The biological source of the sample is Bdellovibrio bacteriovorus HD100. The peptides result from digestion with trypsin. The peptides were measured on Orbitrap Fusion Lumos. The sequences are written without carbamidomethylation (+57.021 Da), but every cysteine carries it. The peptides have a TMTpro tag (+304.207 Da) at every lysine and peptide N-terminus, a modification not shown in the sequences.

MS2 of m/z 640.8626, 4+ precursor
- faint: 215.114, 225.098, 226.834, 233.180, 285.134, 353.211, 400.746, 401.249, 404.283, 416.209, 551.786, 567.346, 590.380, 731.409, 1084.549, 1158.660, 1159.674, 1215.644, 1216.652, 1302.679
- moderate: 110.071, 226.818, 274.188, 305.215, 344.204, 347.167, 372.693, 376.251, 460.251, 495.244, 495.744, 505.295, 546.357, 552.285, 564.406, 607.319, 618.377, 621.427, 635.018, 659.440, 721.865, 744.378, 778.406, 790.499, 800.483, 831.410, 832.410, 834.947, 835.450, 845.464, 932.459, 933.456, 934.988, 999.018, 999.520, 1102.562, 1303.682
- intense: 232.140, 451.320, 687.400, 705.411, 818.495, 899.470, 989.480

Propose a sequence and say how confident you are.
VYYGDASRPEILEAAGIK, near certain

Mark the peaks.
305.215 cleaved tag, 404.283 b1, 451.320 y1, 564.406 y2, 567.346 b2, 621.427 y3, 721.865 b10 2+, 778.406 b11 2+, 834.947 b12 2+, 835.450 b12 2+ M+1, 899.470 b13 2+, 934.988 b14 2+, 999.018 b16 2+, 999.520 b16 2+ M+1
Likely interfering peptide: AELSLIGTSHFIDGR [z=3] - 232.140 y2, 347.167 y3, 460.251 y4, 505.295 b2, 607.319 y5, 618.377 b3, 705.411 b4, 744.378 y6, 818.495 b5, 831.410 y7, 932.459 y8, 989.480 y9, 1102.562 y10, 1215.644 y11, 1302.679 y12